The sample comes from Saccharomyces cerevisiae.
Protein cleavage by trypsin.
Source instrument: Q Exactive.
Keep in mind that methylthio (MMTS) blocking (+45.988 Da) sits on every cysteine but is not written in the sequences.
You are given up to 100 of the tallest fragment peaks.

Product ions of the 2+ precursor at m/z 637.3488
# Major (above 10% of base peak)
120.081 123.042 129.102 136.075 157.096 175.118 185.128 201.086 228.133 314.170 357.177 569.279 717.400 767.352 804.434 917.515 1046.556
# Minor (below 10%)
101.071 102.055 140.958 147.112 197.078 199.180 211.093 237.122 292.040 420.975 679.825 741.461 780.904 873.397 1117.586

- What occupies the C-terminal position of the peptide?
  R (arginine).

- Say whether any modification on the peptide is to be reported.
  Yes, report carbamylation on the N-terminus.

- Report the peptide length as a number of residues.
  Residues: 11.

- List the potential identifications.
  [Carbamyl]-LAELSPIFANR [probable, 85%]

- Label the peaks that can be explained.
  imm. E 102.055, imm. F 120.081, a1 129.102, b1 157.096, y1 175.118, internal-AE 201.086, b2 228.133, internal-AEL 314.170, b3 357.177, y6 717.400, y7 804.434, y8 917.515, y9 1046.556, y10 1117.586

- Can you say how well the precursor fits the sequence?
  The deviation from the calculated m/z of 637.3486 is +0.3 ppm.

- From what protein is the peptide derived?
  Protein LDB19 (LDB19, Q12502), residues 595 to 605.

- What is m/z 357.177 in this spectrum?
  The peak at m/z 357.177 is assigned to b3, which represents the first 3 residues (LAE), charge 1+.